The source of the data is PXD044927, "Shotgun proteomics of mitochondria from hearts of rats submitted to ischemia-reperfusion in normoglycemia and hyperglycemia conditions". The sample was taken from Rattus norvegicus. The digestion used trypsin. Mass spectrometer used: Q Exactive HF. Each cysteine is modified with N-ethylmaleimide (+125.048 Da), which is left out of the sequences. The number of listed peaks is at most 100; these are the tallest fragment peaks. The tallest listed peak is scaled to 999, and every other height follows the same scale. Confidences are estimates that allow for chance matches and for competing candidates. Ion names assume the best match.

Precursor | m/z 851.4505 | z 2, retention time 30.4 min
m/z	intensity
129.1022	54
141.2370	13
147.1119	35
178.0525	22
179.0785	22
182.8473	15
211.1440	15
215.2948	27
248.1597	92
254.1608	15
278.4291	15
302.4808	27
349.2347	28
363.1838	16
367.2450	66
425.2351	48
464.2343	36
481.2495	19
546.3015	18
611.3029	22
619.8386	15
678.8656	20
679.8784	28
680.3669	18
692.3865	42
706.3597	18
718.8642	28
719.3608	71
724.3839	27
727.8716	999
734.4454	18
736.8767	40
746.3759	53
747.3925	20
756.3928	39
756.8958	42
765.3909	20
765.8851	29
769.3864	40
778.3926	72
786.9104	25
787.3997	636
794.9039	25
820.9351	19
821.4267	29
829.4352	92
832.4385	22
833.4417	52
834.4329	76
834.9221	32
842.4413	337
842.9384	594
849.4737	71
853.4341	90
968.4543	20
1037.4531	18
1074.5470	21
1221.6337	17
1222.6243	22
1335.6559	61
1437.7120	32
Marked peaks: 147.11 (y1 +K) | 248.16 (y2 +T) | 363.18 (y3 +D) | 464.23 (y4 +T) | 611.30 (y5 +F) | 724.38 (y6 +L) | 853.43 (y7 +E) | 968.45 (y8 +D) | 1335.66 (y11 +PNR) | 746.38 (y12++ +R) | 794.90 (y13++ +P) | 211.14 (b2 +IP) | 367.25 (b3 +R) | 734.45 (b6 +PNR) | 849.47 (b7 +D) | 425.24 (b7++) | 546.30 (b9++ +EL) | 619.84 (b10++ +F) | 727.87 (b12++ +TD) | 778.39 (b13++ +T) | 129.10 (y1-H2O) | 349.23 (b3-H2O) | 832.44 (b7-NH3) | 481.25 (b8-NH3++) | 1221.63 (b10-NH3) | 1437.71 (b12-NH3) | 718.86 (b12-H2O++) | 719.36 (b12-NH3++) | 769.39 (b13-H2O++) | 842.44 (prec-H2O++) | 842.94 (prec-NH3++) | 254.16 (int. PR)
Hits:
1. IPRPNRDELFTDTK | 99%
Theoretical neutral mass: 1700.8846 Da; Mass error: +1.1 ppm; Share of listed intensity explained: 67%; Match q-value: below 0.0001; Stretches of unproven order: P4-R6